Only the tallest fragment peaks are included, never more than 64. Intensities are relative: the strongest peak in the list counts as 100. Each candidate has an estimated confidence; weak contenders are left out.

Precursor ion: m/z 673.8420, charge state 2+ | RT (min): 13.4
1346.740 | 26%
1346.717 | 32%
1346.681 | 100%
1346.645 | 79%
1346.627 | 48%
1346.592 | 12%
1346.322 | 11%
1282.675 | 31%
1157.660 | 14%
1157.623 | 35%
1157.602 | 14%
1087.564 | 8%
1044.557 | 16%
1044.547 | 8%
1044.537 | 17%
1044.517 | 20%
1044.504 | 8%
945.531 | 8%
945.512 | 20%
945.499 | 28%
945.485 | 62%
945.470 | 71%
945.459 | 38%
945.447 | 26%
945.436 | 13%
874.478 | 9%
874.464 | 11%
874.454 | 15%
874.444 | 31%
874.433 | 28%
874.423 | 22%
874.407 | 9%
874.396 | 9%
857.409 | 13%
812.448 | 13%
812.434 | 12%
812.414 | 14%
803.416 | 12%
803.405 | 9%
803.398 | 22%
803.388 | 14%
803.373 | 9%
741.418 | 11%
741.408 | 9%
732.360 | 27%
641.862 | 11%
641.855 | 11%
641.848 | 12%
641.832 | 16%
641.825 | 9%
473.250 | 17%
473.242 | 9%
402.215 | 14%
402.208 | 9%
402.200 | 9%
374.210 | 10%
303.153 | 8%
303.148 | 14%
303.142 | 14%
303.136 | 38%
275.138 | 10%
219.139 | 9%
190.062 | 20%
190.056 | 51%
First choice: (ac)-M(ox)LVAAAAERNKD
Confidence: 0.99
Mods: acetylation on the N-terminus and oxidation on M1 | Chemical formula: C55H95N17O20S | Calculated mass: 1345.6660 Da | Intensity explained: 25% | Cleavages seen: 6 of 11 | Protein match: Methyltransferase-like 26 (METTL26, Q96S19) | Position in protein: 1-12 | Protein's organism: Homo sapiens | Order not fixed by the main ion series: A7-D12
Labelled peaks: 190.056 = b1+; 275.138 = a2+; 303.136 = b2+; 374.210 = a3+; 402.200 = y7++; 402.208 = b3+; 473.242 = b4+; 732.360 = y6+; 803.398 = y7+; 857.409 = y8-NH3+; 874.433 = y8+; 945.470 = y9+; 1044.547 = y10+; 1157.623 = y11+

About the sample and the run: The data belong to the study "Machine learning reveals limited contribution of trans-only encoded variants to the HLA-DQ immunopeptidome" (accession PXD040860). The material is from Homo sapiens. Recorded for this sample: run type: fraction series; strain: IHW09084; material: HLA-homozygous B lymphoblastoid cells; medium: RPMI with 15% fetal bovine serum and sodium pyruvate; extract: HLA-DQ-bound peptides (SPVL3 antibody affinity eluate); fraction: RP-HPLC fraction 21. Protease treatment was omitted before the peptides were measured. Run on TripleTOF 5600.